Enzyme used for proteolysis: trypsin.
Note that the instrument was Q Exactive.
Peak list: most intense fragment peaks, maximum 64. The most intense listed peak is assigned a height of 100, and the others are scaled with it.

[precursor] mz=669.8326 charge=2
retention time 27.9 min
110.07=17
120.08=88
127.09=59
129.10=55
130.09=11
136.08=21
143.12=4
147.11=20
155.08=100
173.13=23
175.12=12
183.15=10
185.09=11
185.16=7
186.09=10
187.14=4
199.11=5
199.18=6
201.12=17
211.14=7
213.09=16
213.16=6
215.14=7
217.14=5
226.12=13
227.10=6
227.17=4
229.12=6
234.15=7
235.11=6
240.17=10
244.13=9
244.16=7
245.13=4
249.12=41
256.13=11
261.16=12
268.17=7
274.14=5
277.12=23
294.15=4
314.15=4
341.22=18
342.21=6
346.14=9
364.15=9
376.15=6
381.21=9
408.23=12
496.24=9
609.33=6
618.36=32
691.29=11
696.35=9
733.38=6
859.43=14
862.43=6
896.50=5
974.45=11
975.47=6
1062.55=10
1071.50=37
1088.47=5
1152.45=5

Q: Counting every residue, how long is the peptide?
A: Peptide length = 12 residues.

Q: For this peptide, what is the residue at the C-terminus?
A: It is lysine (K).

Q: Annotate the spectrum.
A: [(120.08, "immonium F"), (127.09, "a2"), (129.10, "y1-18"), (130.09, "y1-17"), (136.08, "immonium Y"), (147.11, "y1"), (155.08, "b2"), (173.13, "internal SL-28"), (183.15, "internal PL-28"), (185.09, "internal PD-28"), (201.12, "internal SL"), (211.14, "internal PL"), (213.09, "internal PD"), (229.12, "internal LD"), (234.15, "y2"), (235.11, "internal FS"), (240.17, "a3"), (268.17, "b3"), (376.15, "internal PDY"), (381.21, "y3"), (496.24, "y4"), (609.33, "y5"), (691.29, "internal PDYSLD"), (696.35, "y6"), (859.43, "y7"), (974.45, "y8"), (1071.50, "y9")]

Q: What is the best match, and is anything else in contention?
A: GPLPDYSLDFSK
Match probability: 99%